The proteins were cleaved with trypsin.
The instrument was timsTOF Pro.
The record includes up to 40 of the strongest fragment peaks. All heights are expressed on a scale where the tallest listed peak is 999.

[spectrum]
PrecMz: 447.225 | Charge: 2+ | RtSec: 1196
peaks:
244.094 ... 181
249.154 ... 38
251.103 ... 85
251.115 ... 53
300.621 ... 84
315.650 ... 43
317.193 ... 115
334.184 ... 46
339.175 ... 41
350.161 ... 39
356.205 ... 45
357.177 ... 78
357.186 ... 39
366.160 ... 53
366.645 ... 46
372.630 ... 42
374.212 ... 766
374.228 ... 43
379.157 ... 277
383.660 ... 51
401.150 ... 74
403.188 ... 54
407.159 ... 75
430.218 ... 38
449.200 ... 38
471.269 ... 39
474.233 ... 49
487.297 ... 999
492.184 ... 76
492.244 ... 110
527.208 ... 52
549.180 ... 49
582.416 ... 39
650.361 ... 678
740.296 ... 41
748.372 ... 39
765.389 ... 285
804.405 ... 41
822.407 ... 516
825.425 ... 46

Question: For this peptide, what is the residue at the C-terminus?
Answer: R = arginine.

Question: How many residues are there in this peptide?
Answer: The peptide has 9 residues.

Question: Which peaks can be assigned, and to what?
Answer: 317.193 -> y3 +AAR, 374.212 -> y4 +G, 487.297 -> y5 +L, 650.361 -> y6 +Y, 765.389 -> y7 +D, 822.407 -> y8 +G, 244.094 -> b3 +AGD, 407.159 -> b4 +Y, 356.205 -> y4-H2O, 357.186 -> y4-NH3, 748.372 -> y7-NH3, 804.405 -> y8-H2O, 403.188 -> y8-NH3 2+, 449.200 -> int(GDYL)

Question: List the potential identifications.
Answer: AGDYLGAAR - 0.99

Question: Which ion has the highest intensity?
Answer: m/z 487.297, ion y5, the last 5 residues (LGAAR), charge 1+.

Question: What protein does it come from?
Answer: aminomethyltransferase (gcvT, A0A0H3CD57), residues 270 to 278.

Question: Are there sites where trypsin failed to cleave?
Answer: No missed cleavages.

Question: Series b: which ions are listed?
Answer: b3 and b4.